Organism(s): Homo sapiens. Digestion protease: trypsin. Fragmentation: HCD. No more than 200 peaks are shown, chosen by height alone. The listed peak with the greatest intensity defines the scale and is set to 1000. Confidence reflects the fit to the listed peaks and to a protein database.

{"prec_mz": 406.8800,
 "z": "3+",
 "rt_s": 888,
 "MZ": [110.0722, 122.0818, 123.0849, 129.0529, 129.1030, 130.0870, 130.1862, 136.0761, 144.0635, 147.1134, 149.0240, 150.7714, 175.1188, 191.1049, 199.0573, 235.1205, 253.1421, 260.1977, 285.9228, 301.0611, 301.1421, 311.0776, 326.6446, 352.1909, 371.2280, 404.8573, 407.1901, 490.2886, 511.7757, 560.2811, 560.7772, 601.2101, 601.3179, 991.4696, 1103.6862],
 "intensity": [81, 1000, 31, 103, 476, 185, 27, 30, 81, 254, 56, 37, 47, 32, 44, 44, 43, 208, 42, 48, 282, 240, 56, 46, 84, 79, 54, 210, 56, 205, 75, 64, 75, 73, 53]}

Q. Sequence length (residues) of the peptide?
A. A total of 10 residues.

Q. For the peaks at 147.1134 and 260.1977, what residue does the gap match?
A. Gap 113.0843: leucine or isoleucine (L/I), residue mass 113.0841.

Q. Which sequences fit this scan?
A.
1) VKEENETEIK - 99%

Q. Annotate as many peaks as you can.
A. 147.1134 y1 | 260.1977 y2 | 490.2886 y4 | 991.4696 y8 | 560.2811 y9++ | 129.1030 y1-H2O | 130.0870 y1-NH3 | 371.2280 y3-H2O | 601.3179 y5-H2O | 235.1205 b4-NH3++

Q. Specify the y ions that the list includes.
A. y1, y2, y4, y8 and y9.